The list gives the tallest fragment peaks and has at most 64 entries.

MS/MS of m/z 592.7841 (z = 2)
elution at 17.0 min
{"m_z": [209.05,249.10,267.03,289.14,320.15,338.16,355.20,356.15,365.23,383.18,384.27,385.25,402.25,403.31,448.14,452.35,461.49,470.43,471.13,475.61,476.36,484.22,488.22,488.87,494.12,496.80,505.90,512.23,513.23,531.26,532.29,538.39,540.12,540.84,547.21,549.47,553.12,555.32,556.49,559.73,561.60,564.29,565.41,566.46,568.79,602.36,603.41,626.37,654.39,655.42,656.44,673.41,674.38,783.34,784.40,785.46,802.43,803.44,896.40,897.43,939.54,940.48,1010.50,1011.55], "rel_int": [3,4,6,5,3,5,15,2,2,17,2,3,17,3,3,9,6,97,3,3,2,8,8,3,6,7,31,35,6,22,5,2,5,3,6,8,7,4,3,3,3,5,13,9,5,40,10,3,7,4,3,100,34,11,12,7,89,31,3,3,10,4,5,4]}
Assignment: SSAHEAAELNR (firm, 99%)
Elemental formula: C47H77N17O19
Monoisotopic mass: 1183.5582 Da
Share of listed intensity explained: 76%
Labelled peaks:
m/z 673.41: y6
m/z 470.43: y8^2+
m/z 802.43: y7
m/z 602.36: y5
m/z 512.23: b5
m/z 674.38: y6 iso1
m/z 505.90: y9^2+ or b10^2+
m/z 803.44: y7 iso1
m/z 531.26: y4
m/z 402.25: y3
m/z 383.18: b4
m/z 355.20: a4
m/z 784.40: y7-18
m/z 783.34: b8
m/z 603.41: y5 iso1
m/z 939.54: y8
m/z 484.22: a5
m/z 654.39: b7
m/z 289.14: y2
m/z 532.29: y4 iso1
m/z 940.48: y8 iso1
m/z 403.31: y3 iso1
m/z 896.40: b9
m/z 385.25: y3-17
m/z 365.23: b4-18

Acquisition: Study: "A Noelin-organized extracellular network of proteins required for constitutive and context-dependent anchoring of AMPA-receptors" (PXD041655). Species in the dataset: Mus musculus and Rattus norvegicus. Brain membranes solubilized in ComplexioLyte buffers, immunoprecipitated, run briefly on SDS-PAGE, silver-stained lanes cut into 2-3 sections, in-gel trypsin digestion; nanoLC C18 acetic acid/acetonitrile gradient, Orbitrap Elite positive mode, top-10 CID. Protease used: trypsin. How were the ions fragmented? By CID. Fragments were measured at unit resolution, so match them within 0.5 m/z.